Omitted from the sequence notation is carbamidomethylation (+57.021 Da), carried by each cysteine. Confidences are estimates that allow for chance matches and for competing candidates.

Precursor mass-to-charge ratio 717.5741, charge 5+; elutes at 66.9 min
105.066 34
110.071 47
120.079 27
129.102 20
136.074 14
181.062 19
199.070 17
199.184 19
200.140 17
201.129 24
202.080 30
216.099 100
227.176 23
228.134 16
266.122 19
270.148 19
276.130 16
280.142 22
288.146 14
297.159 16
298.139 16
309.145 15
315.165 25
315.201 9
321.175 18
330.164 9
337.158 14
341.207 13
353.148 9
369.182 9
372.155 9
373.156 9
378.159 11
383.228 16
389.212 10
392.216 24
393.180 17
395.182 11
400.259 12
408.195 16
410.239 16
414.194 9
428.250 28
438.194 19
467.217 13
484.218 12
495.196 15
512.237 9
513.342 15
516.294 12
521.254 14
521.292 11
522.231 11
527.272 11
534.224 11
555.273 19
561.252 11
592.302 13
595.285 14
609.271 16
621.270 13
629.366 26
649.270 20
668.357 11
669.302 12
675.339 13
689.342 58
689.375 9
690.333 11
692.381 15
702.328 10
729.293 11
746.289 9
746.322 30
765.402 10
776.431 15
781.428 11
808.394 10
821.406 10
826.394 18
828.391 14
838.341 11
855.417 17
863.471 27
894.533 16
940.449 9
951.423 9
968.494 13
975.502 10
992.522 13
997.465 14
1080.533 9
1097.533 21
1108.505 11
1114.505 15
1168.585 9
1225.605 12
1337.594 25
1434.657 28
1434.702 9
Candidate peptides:
* SQILSNILIAAHQFIKEENPPNEGNHPAEASSK (90%)
PTMs: none; Elemental formula: C156H247N45O52; Mass error: +7.6 ppm; Intensity explained: 36%; Cleavages seen: 12 of 32; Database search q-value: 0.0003; From protein: Zinc finger B-box domain-containing protein 1 (Zbbx, Q0P5X5); Protein's organism: Mus musculus; Order not shown by the fragments: S1-Q2, I3-N19, N22-E23, S31-K33
Fragment ions: 110.071 imm H, 120.079 imm F, 129.102 y1-H2O, 199.070 b2-NH3, 216.099 b2, 298.139 int(PAE), 315.165 int(LSN), 321.175 y3, 337.158 int(AHQ), 392.216 y4, 408.195 int(AAHQ), 414.194 y12+++, 428.250 int(ILSN), 438.194 int(ENPP), 521.254 y5, 592.302 y6, 649.270 int(PNEGNH), 669.302 y13++, 689.342 y7, 808.394 y8-H2O, 826.394 y8, 940.449 y9, 997.465 y10, 1108.505 y11-H2O, 1337.594 y13, 1434.657 y14

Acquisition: The biological source of the sample is Mus musculus. The study seeks interaction partners of the testis serine protease PRSS37. GFP immunoprecipitations from testis lysates of PRSS37-EGFP knock-in heterozygous mice (three) were compared with those from pAcr-EGFP transgenic mice (three), which served as negative controls for nonspecific binding to anti-GFP beads. Protein cleavage by trypsin. Data were collected on TripleTOF 5600.